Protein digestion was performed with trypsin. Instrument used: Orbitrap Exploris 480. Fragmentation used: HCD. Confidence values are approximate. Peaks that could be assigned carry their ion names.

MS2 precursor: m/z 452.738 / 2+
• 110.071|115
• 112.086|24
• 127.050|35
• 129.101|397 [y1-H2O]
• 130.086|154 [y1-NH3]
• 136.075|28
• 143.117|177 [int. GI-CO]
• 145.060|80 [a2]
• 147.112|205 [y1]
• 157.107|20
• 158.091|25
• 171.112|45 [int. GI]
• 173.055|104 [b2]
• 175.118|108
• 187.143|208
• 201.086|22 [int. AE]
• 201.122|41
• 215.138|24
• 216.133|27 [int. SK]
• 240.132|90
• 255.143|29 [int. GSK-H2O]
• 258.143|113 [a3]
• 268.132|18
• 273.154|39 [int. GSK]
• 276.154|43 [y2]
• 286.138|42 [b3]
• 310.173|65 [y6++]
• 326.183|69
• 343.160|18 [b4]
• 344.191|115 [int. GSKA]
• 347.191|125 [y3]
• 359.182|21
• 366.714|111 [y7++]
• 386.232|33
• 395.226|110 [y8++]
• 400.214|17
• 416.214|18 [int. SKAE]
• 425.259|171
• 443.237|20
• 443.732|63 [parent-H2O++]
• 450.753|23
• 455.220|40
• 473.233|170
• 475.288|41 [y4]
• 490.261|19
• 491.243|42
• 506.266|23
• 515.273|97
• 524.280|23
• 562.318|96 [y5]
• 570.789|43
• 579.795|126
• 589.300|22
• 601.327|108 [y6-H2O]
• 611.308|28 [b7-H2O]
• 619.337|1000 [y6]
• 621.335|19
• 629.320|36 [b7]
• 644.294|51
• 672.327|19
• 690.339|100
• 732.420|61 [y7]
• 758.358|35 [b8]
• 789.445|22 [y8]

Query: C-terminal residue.
Lysine (K).

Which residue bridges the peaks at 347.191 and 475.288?
Delta = 128.097; match: lysine (K) (residue mass 128.095).

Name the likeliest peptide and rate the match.
1. DGIGSKAEK (0.99)

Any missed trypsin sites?
1 missed: after K6.

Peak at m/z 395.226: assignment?
At m/z 395.226 the ion is y8++, which denotes the last 8 residues (GIGSKAEK), charge 2+.

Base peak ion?
Assignment for m/z 619.337: y6, i.e. the last 6 residues (GSKAEK), charge 1+.